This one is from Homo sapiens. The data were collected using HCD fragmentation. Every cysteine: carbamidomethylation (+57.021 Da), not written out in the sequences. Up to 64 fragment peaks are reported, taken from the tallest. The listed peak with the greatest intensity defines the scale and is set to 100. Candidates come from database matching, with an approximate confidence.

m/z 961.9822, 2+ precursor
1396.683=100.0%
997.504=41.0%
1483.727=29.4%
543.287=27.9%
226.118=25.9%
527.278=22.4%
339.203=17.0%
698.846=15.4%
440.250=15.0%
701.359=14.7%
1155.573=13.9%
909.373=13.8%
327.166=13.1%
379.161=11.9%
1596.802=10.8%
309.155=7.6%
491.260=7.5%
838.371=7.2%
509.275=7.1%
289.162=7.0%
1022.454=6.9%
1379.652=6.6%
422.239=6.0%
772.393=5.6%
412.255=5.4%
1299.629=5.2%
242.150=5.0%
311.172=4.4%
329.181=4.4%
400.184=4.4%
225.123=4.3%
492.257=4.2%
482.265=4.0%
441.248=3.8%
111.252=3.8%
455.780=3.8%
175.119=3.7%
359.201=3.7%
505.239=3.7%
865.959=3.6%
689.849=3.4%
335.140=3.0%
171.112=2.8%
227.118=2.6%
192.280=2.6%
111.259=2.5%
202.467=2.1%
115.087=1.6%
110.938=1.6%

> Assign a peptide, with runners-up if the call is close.
1) TPQLSPGSGTPQAGTPSPSR | confident, 99%

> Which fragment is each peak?
y(15) (1396.683); y(10) (997.504); y(16) (1483.727); y(5) (543.287); int PQ (226.118); b(5) (527.278); int PQL (339.203); y(15)^2 (698.846); b(4) (440.250); y(7) (701.359); y(12) (1155.573); b(3) (327.166); y(17) (1596.802); b(3)-18 (309.155); b(5)-18 (509.275); y(15)-17 (1379.652); b(4)-18 (422.239); y(8) (772.393); a(4) (412.255); y(14) (1299.629); int QL (242.150); int QLS-18 (311.172); int QLS (329.181); int PGSGT (400.184); y(1) (175.119); y(3) (359.201); y(15)-18^2 (689.849); a(2) (171.112)

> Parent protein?
Reticulon-2 (RTN2, O75298), residues 204 to 223.

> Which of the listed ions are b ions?
b3, b4 and b5.

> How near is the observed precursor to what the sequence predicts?
Referenced to the computed m/z of 961.9820, the error is +0.2 ppm.

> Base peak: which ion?
You are looking at y(15) at m/z 1396.683, which corresponds to the last 15 residues (PGSGTPQAGTPSPSR), charge 1+.